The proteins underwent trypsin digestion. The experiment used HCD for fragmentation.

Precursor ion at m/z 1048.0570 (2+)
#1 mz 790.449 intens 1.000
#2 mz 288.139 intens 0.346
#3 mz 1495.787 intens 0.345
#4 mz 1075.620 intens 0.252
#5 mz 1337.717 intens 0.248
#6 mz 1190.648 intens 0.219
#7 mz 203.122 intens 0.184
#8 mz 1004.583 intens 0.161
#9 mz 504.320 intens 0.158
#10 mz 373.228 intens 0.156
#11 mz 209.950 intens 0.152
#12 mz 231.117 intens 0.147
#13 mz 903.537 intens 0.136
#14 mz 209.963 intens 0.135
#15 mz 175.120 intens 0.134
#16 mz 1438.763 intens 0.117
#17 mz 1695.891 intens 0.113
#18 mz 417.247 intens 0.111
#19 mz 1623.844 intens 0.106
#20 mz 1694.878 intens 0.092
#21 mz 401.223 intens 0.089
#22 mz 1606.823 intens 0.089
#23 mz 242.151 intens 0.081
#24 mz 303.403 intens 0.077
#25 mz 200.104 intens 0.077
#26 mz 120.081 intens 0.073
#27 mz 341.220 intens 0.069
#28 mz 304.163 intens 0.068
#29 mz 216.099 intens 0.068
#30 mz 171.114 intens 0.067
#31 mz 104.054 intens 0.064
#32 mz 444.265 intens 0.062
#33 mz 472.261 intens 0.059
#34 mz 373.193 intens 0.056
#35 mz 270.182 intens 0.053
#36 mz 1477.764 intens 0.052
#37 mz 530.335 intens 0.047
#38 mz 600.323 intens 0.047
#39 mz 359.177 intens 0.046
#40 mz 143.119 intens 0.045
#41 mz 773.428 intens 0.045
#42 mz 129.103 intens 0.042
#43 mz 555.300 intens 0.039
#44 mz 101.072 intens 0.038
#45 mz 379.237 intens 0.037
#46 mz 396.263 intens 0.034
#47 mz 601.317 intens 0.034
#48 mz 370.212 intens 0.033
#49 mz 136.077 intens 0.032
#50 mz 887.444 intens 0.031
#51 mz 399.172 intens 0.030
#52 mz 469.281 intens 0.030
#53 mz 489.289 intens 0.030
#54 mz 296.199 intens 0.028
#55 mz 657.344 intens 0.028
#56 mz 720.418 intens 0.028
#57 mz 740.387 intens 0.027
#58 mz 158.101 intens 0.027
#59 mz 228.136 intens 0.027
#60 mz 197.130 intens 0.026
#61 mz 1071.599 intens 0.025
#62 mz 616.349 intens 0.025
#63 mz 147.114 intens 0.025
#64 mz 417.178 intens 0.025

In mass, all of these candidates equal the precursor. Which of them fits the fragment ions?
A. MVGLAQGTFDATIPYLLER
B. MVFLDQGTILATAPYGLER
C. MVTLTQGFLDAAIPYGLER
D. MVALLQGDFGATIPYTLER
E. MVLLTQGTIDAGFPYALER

Choice A (MVGLAQGTFDATIPYLLER).

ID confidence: near certain, 99%
Peak annotations: 790.45 is y6; 288.14 is b3; 1495.79 is y13; 1075.62 is y9; 1337.72 is y11; 1190.65 is y10; 203.12 is a2; 1004.58 is y8; 373.23 is a4; 231.12 is b2; 903.54 is y7; 175.12 is y1; 1438.76 is y12; 1695.89 is y15+i; 417.25 is y3; 1623.84 is y14; 1694.88 is y15; 401.22 is b4; 1606.82 is y14-NH3; 242.15 is int. GLA; 200.10 is int. AQ; 120.08 is Imm-F; 341.22 is int. VGLA; 304.16 is y2; 171.11 is int. GL; 104.05 is Imm-M; 444.27 is a5; 472.26 is b5; 270.18 is int. VGL; 1477.76 is y13-H2O; 530.34 is y4; 600.32 is b6; 143.12 is int. GL-CO; 773.43 is y6-NH3; 101.07 is Imm-Q; 370.21 is int. GLAQ; 136.08 is Imm-Y; 887.44 is b9-H2O; 657.34 is b7